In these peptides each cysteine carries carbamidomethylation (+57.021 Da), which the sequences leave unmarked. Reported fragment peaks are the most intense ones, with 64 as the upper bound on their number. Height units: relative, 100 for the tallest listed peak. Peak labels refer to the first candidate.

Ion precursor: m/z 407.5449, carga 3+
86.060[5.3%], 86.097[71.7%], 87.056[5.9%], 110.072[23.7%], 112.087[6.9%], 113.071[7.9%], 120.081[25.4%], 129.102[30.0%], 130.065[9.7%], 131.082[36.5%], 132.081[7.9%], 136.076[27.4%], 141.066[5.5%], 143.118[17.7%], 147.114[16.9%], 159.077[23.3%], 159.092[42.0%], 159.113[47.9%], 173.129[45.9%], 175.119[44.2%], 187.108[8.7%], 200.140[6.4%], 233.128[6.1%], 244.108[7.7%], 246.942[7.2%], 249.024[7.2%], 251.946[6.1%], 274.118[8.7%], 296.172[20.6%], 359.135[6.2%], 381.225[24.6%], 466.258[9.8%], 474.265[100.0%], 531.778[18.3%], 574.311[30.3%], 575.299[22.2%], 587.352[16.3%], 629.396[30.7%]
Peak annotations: y1+ +R 175.119, y4++ +PYR 296.172, y6++ +GL 381.225, y7++ +W 474.265, y8++ +D 531.778, y9++ +S 575.299, b2+ +AS 159.077, y4-NH3+ 574.311, b2-H2O+ 141.066, a2+ 131.082, int. WG 244.108, int. DWG 359.135, immonium L/I 86.097, immonium R-NH3 112.087, immonium Y 136.076, immonium W 159.092
Proposed sequence: ASDWGLPYRR (99%)
Modified residues: none | Monoisotopic mass: 1219.6098 Da | Matched intensity: 58% | Bonds covered: 6 of 9 | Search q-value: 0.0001

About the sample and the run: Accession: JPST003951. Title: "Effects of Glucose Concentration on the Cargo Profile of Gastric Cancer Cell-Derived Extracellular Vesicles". Source organism: Mus musculus. Experimental condition: strain: GAN-KP gastric cancer cells; material: extracellular vesicles from conditioned medium. Protein cleavage by trypsin. Mass spectrometer used: Q Exactive.